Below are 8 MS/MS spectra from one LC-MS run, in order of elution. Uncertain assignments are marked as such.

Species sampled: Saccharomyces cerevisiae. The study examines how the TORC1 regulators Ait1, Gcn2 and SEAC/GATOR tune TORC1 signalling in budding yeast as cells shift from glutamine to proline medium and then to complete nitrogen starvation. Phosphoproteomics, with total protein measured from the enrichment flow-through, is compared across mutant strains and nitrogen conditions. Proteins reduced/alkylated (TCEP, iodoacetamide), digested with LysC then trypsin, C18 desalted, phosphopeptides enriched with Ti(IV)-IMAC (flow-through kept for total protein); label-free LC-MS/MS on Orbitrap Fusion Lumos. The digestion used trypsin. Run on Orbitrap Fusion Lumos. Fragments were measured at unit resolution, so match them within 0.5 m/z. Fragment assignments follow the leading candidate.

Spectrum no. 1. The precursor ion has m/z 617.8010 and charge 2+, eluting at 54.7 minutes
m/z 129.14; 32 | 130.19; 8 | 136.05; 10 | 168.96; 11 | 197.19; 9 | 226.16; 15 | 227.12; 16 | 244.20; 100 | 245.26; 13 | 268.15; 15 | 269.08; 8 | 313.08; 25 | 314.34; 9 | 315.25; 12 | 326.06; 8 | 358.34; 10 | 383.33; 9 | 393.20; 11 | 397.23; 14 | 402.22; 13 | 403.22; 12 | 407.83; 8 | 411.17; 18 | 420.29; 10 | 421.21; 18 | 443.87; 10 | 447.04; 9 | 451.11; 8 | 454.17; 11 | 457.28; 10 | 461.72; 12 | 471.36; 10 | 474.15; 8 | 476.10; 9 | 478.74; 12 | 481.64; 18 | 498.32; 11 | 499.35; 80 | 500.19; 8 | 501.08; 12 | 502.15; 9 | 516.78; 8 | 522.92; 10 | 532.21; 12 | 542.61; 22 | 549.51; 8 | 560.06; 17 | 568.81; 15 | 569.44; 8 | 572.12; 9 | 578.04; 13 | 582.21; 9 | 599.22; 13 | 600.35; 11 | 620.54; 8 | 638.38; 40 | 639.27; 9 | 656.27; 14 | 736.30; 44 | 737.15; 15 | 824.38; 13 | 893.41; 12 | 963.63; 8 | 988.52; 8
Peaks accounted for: {"y2": 244.20, "y3": 315.25, "y4": 402.22, "y5": 499.35, "y8": 824.38, "b3": 411.17, "b6": 736.30, "y1-H2O": 129.14, "y2-NH3": 227.12, "b3-H3PO4": 313.08, "b3-H2O": 393.20, "b6-H3PO4": 638.38, "b2-H3PO4 or y2-H2O": 226.16, "b9-H3PO4 or y9-H2O": 893.41, "parent-H3PO4++": 568.81, "y5 isotope": 500.19, "b6-H3PO4 isotope": 639.27, "b6 isotope": 737.15}
Best candidate: S(ph)RSPLDPSAPK
P(correct): 75%
Alternatives: SRS(ph)PLDPSAPK, probability 25%
The doubt is over which residue is modified.
Organism: Saccharomyces cerevisiae

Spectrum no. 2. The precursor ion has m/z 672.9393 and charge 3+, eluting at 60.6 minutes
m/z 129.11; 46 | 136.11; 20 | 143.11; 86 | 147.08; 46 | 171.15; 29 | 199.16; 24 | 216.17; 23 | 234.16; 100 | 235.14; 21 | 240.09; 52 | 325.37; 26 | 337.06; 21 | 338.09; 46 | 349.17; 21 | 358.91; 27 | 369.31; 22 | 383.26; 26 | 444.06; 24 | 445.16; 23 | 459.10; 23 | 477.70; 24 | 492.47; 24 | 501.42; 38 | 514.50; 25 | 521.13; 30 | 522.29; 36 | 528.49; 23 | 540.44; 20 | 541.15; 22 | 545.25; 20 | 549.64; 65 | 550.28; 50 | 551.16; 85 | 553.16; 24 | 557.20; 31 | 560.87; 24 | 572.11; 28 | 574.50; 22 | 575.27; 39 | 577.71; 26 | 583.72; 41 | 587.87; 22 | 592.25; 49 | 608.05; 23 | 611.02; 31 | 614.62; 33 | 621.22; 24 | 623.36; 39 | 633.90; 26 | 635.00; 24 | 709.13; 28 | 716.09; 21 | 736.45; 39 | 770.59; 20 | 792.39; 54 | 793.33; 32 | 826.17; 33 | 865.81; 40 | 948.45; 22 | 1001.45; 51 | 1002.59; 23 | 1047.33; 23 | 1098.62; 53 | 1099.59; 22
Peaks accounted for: {"y1": 147.08, "y2": 234.16, "y3": 349.17, "y6++": 358.91, "y9": 1001.45, "y9++": 501.42, "y10": 1098.62, "y10++": 549.64, "y14+++": 528.49, "y15+++": 560.87, "b2": 171.15, "b3": 338.09, "b10++": 557.20, "b14++": 770.59, "y1-H2O": 129.11, "y2-H2O": 216.17, "b3-H3PO4": 240.09, "a2": 143.11, "y9 isotope": 1002.59, "y10 isotope": 1099.59}
Best candidate: AVS(ph)PTDST(ph)PPSTHTEDSK
P(correct): 50%
Alternatives: AVS(ph)PTDS(ph)TPPSTHTEDSK, probability 40%
The doubt is over which residue is modified.

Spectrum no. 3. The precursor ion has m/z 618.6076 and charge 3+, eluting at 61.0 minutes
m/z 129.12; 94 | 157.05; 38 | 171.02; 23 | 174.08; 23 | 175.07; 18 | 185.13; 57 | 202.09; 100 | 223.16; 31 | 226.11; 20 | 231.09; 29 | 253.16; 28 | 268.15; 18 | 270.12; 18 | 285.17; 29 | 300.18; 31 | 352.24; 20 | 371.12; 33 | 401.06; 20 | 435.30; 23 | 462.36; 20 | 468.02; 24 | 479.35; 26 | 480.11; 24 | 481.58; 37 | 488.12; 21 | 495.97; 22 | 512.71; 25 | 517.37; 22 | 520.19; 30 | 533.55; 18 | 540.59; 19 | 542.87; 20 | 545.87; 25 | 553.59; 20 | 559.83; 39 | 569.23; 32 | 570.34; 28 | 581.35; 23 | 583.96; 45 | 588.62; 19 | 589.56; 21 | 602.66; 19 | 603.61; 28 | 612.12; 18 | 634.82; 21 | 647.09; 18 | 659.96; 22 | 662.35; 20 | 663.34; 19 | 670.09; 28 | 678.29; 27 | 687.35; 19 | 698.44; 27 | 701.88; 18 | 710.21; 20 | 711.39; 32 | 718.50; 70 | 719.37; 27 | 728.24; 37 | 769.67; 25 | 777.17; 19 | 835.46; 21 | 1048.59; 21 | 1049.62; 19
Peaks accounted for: {"y2": 231.09, "y6": 698.44, "b2": 202.09, "b3-H3PO4": 285.17, "a2": 174.08}
Best candidate: NST(ph)PSDASSTKNTDHIV
P(correct): 30%
Alternatives: NSTPSDASS(ph)TKNTDHIV, probability 20%; NSTPSDASST(ph)KNTDHIV, probability 15%; NSTPSDAS(ph)STKNTDHIV, probability 15%
The doubt is over which residue is modified.

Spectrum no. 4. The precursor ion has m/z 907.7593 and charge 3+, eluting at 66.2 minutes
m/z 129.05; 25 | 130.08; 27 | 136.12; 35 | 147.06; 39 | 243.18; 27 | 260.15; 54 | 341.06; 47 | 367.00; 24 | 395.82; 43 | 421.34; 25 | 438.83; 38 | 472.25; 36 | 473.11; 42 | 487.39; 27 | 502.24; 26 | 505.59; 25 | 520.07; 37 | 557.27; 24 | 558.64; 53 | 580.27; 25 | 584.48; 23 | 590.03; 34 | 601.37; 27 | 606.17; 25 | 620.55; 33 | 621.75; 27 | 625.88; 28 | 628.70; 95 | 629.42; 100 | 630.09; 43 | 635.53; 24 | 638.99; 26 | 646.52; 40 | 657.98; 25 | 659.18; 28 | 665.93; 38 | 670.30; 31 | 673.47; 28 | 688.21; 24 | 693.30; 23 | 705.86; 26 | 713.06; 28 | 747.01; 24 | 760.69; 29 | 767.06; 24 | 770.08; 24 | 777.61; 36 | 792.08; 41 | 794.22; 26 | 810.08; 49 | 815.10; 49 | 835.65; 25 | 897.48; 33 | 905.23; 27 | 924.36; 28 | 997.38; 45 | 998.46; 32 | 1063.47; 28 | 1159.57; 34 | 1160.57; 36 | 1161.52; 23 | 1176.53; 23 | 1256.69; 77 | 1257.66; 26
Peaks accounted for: {"y1": 147.06, "y2": 260.15, "y4": 472.25, "y6": 673.47, "y11": 1159.57, "y11++": 580.27, "y12": 1256.69, "y12++": 628.70, "y22++": 1176.53, "y1-H2O": 129.05, "y1-NH3": 130.08, "y2-NH3": 243.18, "y13-H3PO4++": 670.30, "y14-H3PO4++": 705.86, "y12 isotope": 1257.66}
Best candidate: KIKS(ph)STSVQSSAT(ph)PPSNTSSNPDIK
P(correct): 20%
Alternatives: KIKSSTS(ph)VQSSAT(ph)PPSNTSSNPDIK, probability 15%; KIKSS(ph)TSVQSSAT(ph)PPSNTSSNPDIK, probability 15%; KIKSST(ph)SVQSSAT(ph)PPSNTSSNPDIK, probability 10%
The doubt is over which residue is modified.

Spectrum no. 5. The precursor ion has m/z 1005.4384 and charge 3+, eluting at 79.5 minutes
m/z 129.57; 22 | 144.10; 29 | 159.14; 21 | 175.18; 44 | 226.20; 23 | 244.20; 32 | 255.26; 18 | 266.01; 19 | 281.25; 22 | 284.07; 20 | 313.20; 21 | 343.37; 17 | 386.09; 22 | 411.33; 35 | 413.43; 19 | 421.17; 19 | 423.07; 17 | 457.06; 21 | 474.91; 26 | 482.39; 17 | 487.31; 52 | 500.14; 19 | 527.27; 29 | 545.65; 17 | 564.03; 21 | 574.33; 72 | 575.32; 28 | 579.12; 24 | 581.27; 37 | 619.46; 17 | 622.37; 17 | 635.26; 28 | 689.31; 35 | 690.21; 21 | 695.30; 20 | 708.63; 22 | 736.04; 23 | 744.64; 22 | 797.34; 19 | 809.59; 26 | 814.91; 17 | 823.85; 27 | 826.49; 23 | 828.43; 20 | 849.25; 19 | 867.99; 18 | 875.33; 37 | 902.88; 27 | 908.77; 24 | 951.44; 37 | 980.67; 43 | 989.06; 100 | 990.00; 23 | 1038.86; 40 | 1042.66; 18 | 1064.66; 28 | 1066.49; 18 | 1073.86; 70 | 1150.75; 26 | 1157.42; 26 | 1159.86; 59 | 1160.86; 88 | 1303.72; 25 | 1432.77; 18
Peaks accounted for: {"y1": 175.18, "y4": 487.31, "y4++": 244.20, "y5": 574.33, "y6": 689.31, "y7": 826.49, "y9": 1042.66, "y11": 1303.72, "y12": 1432.77, "y16++": 902.88, "y20++": 1073.86, "y22++": 1159.86, "y20-H2O++": 1064.66, "y22-H2O++": 1150.75, "b4-H3PO4": 386.09, "b5-H3PO4": 500.14, "y5 isotope": 575.32}
Best candidate: TSQS(ph)NVGDAVGNADSVEFNSEHDSPSKR
P(correct): 40%
Alternatives: TS(ph)QSNVGDAVGNADSVEFNSEHDSPSKR, probability 40%; T(ph)SQSNVGDAVGNADSVEFNSEHDSPSKR, probability 15%
The doubt is over which residue is modified.
Organism: Saccharomyces cerevisiae

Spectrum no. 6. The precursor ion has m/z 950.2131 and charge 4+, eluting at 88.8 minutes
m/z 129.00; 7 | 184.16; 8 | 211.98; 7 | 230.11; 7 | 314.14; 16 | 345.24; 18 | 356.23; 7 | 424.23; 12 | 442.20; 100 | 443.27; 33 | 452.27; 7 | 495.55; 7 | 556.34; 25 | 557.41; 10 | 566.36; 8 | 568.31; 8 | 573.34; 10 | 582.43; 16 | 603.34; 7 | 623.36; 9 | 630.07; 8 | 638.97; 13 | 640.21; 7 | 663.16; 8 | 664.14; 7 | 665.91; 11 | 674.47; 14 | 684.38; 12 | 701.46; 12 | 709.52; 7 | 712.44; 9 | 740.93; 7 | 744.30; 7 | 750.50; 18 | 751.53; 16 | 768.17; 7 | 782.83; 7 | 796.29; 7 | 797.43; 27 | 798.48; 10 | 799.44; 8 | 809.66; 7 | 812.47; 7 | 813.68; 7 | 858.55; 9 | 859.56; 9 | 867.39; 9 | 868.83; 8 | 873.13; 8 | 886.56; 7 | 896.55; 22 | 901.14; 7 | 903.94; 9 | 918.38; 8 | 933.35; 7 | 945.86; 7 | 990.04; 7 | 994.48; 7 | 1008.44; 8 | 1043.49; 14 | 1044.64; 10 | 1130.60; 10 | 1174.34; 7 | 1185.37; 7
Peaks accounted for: {"y3": 345.24, "y4": 442.20, "y5": 556.34, "y6": 684.38, "y7": 797.43, "y8": 896.55, "y9": 1043.49, "y10": 1130.60, "b10++": 582.43, "b11++": 638.97, "b12++": 674.47, "b16++": 867.39, "y1-H2O": 129.00, "y4-H2O": 424.23, "b9-H2O": 1008.44, "b17-H3PO4++": 868.83, "y4 isotope": 443.27, "y5 isotope": 557.41, "y7 isotope": 798.48, "y9 isotope": 1044.64}
Best candidate: KTS(ph)NSNLNSHLASTPTTSTNQTTSNSFVLQNPPTK
P(correct): 35%
Alternatives: KTSNS(ph)NLNSHLASTPTTSTNQTTSNSFVLQNPPTK, probability 25%; KT(ph)SNSNLNSHLASTPTTSTNQTTSNSFVLQNPPTK, probability 15%; KTSNSNLNS(ph)HLASTPTTSTNQTTSNSFVLQNPPTK, probability 10%
The doubt is over which residue is modified.
Organism: Saccharomyces cerevisiae

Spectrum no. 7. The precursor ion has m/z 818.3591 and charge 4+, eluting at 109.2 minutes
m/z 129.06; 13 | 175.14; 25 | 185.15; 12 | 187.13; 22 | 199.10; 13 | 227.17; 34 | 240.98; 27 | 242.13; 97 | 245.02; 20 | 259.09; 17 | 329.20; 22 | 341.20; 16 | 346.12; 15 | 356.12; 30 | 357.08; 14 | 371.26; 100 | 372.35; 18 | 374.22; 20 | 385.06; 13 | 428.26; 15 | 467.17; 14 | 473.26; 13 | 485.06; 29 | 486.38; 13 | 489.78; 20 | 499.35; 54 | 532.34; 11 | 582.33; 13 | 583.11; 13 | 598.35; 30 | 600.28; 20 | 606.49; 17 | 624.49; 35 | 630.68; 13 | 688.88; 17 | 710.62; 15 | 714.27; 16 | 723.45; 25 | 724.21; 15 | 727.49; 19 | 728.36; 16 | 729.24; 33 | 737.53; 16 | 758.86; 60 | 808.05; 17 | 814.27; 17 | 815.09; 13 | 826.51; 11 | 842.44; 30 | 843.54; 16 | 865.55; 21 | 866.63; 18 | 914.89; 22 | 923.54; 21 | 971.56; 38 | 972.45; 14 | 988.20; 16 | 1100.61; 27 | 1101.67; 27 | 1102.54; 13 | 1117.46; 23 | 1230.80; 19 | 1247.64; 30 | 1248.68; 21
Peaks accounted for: {"y1": 175.14, "y3": 371.26, "y4": 499.35, "y5": 598.35, "y6": 727.49, "y7": 842.44, "y8": 971.56, "y8++": 486.38, "y9": 1100.61, "y10": 1247.64, "y10++": 624.49, "y11++": 688.88, "y13++": 808.05, "y14++": 865.55, "y15++": 914.89, "y20++": 1230.80, "b2": 129.06, "b3": 242.13, "b4": 341.20, "b5": 428.26, "b7": 600.28, "b8": 714.27, "y12-H3PO4++": 723.45, "y13-H3PO4++": 758.86, "y17-H3PO4++": 988.20, "b7-H2O": 582.33, "y3 isotope": 372.35, "y7 isotope": 843.54, "y10 isotope": 1248.68}
Best candidate: GAIVSGDNPEEEEDVDAS(ph)EFEEDEVKPVR
P(correct): 99%
Modifications: phosphorylation on S18 | Monoisotopic mass: 3269.3773 Da | Organism: Saccharomyces cerevisiae

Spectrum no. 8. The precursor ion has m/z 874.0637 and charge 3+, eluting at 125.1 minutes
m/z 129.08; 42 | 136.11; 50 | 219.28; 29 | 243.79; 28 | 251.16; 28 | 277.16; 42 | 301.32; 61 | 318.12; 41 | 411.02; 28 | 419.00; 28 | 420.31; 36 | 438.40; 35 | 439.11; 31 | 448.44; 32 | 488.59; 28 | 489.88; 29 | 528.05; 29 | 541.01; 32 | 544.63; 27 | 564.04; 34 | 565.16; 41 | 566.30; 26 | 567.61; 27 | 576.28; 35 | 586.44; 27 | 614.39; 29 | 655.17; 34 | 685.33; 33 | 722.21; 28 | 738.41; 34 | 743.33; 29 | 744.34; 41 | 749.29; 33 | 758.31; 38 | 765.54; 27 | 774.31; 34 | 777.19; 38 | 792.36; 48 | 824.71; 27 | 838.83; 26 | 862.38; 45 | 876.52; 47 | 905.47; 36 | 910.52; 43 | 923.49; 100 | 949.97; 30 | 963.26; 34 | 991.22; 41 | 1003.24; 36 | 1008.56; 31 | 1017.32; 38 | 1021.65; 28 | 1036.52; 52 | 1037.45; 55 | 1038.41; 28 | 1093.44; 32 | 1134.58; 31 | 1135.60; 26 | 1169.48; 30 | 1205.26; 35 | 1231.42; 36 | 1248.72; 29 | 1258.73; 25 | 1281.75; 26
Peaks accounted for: {"y3": 301.32, "y4": 438.40, "y7": 765.54, "y8++": 419.00, "y9": 923.49, "y11": 1169.48, "y14++": 744.34, "b6++": 411.02, "b9": 1134.58, "b10": 1231.42, "b20+++": 774.31, "y1-H2O": 129.08, "y4-H2O": 420.31, "b9-H3PO4": 1036.52, "b10-H3PO4++ or b9++": 567.61, "y10-NH3 or b8": 1021.65, "immonium Y": 136.11, "b9 isotope": 1135.60}
Best candidate: S(ph)RTNDS(ph)SLLPGYMDSATLLHPGK
P(correct): 30%
Alternatives: SRT(ph)NDS(ph)SLLPGYMDSATLLHPGK, probability 20%; S(ph)RT(ph)NDSSLLPGYMDSATLLHPGK, probability 20%; SRTNDS(ph)S(ph)LLPGYMDSATLLHPGK, probability 15%
The doubt is over which residue is modified.
Organism: Saccharomyces cerevisiae